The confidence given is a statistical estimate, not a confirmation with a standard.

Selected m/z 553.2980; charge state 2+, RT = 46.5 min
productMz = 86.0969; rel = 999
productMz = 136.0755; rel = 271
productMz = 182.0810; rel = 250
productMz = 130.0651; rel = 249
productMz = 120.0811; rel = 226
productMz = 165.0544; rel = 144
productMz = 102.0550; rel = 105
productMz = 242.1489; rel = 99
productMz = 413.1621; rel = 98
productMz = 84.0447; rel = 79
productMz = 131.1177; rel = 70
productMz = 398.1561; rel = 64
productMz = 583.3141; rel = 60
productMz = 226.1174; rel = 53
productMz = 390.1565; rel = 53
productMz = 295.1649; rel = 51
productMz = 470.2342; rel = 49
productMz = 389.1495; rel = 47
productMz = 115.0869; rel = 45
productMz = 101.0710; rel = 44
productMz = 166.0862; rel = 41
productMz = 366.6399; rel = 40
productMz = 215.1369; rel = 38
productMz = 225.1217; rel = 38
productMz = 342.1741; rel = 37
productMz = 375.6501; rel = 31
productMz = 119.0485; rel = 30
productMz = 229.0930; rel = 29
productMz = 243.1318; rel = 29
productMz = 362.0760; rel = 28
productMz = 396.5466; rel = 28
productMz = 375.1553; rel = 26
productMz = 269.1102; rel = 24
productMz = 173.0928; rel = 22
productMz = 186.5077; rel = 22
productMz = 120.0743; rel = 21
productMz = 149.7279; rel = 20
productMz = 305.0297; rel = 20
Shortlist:
* LQNNLVELY, 99%
Mods: none
Precursor error: -0.1 ppm
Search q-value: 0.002
Protein: WD repeat-containing protein 3 (WDR3, Q9UNX4)
Position in protein: 384-392
Order taken from the database: L1-Q2, V6-E7
Annotation:
productMz = 86.0969; rel = 999; ion = immonium L/I
productMz = 136.0755; rel = 271; ion = immonium Y
productMz = 182.0810; rel = 250; ion = y1
productMz = 130.0651; rel = 249; ion = unknown
productMz = 120.0811; rel = 226; ion = unknown
productMz = 165.0544; rel = 144; ion = unknown
productMz = 102.0550; rel = 105; ion = immonium E
productMz = 242.1489; rel = 99; ion = b2
productMz = 413.1621; rel = 98; ion = unknown
productMz = 84.0447; rel = 79; ion = immonium E-H2O
productMz = 131.1177; rel = 70; ion = unknown
productMz = 398.1561; rel = 64; ion = unknown
productMz = 583.3141; rel = 60; ion = b5
productMz = 226.1174; rel = 53; ion = unknown
productMz = 390.1565; rel = 53; ion = unknown
productMz = 295.1649; rel = 51; ion = y2
productMz = 470.2342; rel = 49; ion = b4
productMz = 389.1495; rel = 47; ion = unknown
productMz = 115.0869; rel = 45; ion = unknown
productMz = 101.0710; rel = 44; ion = immonium Q
productMz = 166.0862; rel = 41; ion = unknown
productMz = 366.6399; rel = 40; ion = unknown
productMz = 215.1369; rel = 38; ion = EL-CO internal
productMz = 225.1217; rel = 38; ion = b2-NH3
productMz = 342.1741; rel = 37; ion = NNL internal
productMz = 375.6501; rel = 31; ion = unknown
productMz = 119.0485; rel = 30; ion = unknown
productMz = 229.0930; rel = 29; ion = NN internal
productMz = 243.1318; rel = 29; ion = EL internal
productMz = 362.0760; rel = 28; ion = unknown
productMz = 396.5466; rel = 28; ion = unknown
productMz = 375.1553; rel = 26; ion = unknown
productMz = 269.1102; rel = 24; ion = unknown
productMz = 173.0928; rel = 22; ion = unknown
productMz = 186.5077; rel = 22; ion = unknown
productMz = 120.0743; rel = 21; ion = unknown
productMz = 149.7279; rel = 20; ion = unknown
productMz = 305.0297; rel = 20; ion = unknown

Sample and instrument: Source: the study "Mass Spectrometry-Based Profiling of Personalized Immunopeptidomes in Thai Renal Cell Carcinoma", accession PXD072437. Biological source: Homo sapiens. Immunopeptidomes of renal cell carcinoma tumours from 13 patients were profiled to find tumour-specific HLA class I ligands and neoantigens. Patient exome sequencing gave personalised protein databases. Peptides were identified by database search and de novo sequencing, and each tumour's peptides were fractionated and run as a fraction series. Sample details: material: kidney tumour tissue; clinical group: renal cell carcinoma; extract: HLA class I immunopeptides (W6/32 immunoprecipitation); fraction: 5. Protease: none. The data come from Q Exactive HF.